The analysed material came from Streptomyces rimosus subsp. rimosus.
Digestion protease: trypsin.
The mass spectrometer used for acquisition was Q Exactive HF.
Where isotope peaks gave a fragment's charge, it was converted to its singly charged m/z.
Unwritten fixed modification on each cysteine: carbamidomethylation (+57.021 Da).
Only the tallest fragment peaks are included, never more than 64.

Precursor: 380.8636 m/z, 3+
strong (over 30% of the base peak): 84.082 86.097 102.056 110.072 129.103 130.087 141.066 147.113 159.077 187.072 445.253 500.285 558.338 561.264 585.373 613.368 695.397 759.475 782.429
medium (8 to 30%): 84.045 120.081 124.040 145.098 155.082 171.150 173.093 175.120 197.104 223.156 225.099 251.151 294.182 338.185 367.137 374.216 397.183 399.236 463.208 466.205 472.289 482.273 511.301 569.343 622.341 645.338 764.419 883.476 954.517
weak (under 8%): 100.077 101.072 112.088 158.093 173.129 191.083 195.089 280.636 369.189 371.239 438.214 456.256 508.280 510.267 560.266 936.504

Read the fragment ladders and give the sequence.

A precursor at m/z 380.8636 with charge 3+ means a neutral mass of 1139.569 Da.

y series from the C-terminal end, starting value H2O + H+ (19.018):
y1 175.120: +156.102 = R
y3 374.216: +199.096 = a mass that would fit A + Q
y4 445.253: +71.037 = A
y5 558.338: +113.085 = L/I
y6 695.397: +137.059 = H
y7 782.429: +87.032 = S
y8 883.476: +101.047 = T
y9 954.517: +71.041 = A
Gap between the last y ion and the whole peptide (MH+): 186.06 = a mass that would fit A + D, or E + G

These singly charged ions give only part of the sequence: [gap 186.06]ATSHLA[gap 199.096]R. L is written for L/I.

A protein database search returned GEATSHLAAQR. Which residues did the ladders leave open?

Gap 186.06 -> GE (186.064)
Gap 199.096 -> AQ (199.096)
The peptide's calculated mass is 1139.568 Da.

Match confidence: 99%
Fragment matches: 84.045 = immonium E-H2O | 86.097 = immonium L/I | 101.072 = immonium Q | 102.056 = immonium E | 110.072 = immonium H | 112.088 = immonium R-NH3 | 158.093 = y1-NH3 | 159.077 = a2 | 175.120 = y1 | 187.072 = b2 | 338.185 = internal SHL | 374.216 = y3 | 397.183 = internal ATSH | 445.253 = y4 | 558.338 = y5 | 695.397 = y6 | 764.419 = y7-H2O | 782.429 = y7 | 883.476 = y8 | 936.504 = y9-H2O | 954.517 = y9